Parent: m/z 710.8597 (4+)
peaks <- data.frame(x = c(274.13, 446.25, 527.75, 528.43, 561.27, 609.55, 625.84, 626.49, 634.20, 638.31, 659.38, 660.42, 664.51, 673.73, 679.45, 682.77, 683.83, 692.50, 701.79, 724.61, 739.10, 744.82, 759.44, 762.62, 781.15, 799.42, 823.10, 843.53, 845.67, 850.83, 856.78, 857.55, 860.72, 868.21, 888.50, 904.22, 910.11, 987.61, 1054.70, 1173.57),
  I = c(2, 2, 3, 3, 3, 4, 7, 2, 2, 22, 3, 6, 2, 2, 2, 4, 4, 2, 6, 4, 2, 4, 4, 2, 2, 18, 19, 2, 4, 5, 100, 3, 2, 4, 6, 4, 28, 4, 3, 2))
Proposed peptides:
#1 IC[Carbamidomethyl]TAYELDGKEITEYPANLDQLKR	99%
PTMs: carbamidomethylation on C2
Formula: C124H198N32O42S
Matched intensity: 55%
Matched peaks:
mz,ion
659.38,y(5)
1054.70,y(9)
724.61,y(12)++
781.15,y(13)++
845.67,y(14)++
625.84,y(16)+++
744.82,y(19)+++
799.42,y(20)+++
823.10,y(21)+++
856.78,y(22)+++
274.13,b(2)
446.25,b(4)

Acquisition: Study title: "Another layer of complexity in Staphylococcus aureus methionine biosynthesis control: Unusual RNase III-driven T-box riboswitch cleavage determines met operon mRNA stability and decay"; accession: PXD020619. The sample was obtained from Staphylococcus aureus subsp. aureus str. Newman. Digestion enzyme: trypsin. Fragmentation mode: CID. Fragment m/z values are accurate only to about 0.5.